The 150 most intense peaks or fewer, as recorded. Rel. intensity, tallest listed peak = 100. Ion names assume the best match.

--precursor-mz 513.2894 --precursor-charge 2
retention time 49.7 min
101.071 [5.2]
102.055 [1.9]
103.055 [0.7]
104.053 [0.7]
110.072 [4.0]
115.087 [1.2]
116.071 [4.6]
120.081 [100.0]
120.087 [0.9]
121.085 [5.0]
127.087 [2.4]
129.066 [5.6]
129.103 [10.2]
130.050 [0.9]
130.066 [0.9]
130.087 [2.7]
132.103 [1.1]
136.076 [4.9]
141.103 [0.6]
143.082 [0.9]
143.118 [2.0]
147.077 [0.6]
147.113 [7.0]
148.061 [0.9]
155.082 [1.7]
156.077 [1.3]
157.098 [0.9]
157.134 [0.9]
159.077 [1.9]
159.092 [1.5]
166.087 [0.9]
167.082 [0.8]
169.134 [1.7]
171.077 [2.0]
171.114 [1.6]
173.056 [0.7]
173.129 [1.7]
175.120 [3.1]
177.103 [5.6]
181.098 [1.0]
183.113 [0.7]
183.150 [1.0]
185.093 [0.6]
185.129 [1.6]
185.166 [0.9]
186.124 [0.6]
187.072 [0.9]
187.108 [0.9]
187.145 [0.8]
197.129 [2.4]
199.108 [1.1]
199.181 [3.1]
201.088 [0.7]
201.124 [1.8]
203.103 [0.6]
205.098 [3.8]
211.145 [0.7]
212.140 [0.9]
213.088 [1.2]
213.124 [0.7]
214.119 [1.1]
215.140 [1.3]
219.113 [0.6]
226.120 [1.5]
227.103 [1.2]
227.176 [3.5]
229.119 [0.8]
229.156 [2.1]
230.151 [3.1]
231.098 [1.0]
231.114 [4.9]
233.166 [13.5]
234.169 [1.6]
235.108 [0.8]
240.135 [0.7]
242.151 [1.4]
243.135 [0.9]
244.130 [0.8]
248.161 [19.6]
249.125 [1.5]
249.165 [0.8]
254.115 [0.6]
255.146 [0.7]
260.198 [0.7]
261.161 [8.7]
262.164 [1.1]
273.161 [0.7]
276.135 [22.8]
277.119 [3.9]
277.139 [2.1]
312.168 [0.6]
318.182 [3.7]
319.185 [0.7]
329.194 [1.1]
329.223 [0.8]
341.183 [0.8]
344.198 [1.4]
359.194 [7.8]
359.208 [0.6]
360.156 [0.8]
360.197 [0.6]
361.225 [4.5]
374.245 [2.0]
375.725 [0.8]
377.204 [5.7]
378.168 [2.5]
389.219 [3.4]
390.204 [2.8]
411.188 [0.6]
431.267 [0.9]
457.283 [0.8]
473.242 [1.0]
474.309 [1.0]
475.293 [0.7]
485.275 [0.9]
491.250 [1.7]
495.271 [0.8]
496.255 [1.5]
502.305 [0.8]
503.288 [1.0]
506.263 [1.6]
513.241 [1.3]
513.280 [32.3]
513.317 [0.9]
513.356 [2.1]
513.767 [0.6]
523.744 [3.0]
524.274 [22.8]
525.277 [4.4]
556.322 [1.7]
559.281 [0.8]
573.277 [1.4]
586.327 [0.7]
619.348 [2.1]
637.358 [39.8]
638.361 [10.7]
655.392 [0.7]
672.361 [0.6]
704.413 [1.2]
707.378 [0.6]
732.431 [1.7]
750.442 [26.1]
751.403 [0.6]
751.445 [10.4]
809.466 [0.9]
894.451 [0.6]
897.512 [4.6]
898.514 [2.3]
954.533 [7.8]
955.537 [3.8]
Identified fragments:
* 102.06 = imm. E
* 104.05 = imm. M
* 120.08 = imm. F
* 121.09 = imm. F M+1
* 129.10 = y1-H2O
* 130.09 = y1-NH3
* 147.11 = y1
* 187.15 = LT-CO internal
* 197.13 = LT-H2O internal
* 199.18 = IL-CO internal
* 212.14 = b2-CH4SO
* 215.14 = LT internal
* 227.18 = IL internal
* 231.11 = TF-H2O internal
* 249.13 = TF internal
* 276.14 = b2
* 277.12 = FE internal
* 277.14 = b2 M+1
* 360.16 = TFE-H2O internal
* 361.23 = a3
* 375.73 = y6(2+)
* 378.17 = TFE internal
* 389.22 = b3
* 474.31 = a4
* 475.29 = ILTF internal
* 491.25 = LTFE internal
* 502.31 = b4
* 506.26 = y4-H2O
* 524.27 = y4
* 525.28 = y4 M+1
* 586.33 = b5-NH3
* 619.35 = y5-H2O
* 637.36 = y5
* 638.36 = y5 M+1
* 732.43 = y6-H2O
* 750.44 = y6
* 751.45 = y6 M+1
Potential peptides:
- KM(+15.99)ILTFEK (favoured)
Measured neutral mass: 1024.564 Da

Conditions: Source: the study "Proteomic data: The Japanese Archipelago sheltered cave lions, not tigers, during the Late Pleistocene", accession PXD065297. Conditions of this sample: organism: Panthera tigris; material: bone; setting: modern museum specimen; extract: ammonium bicarbonate extraction, trypsin digestion. Proteins were cut into peptides with trypsin. Note that the data were acquired on Orbitrap Exploris 480 with HCD fragmentation.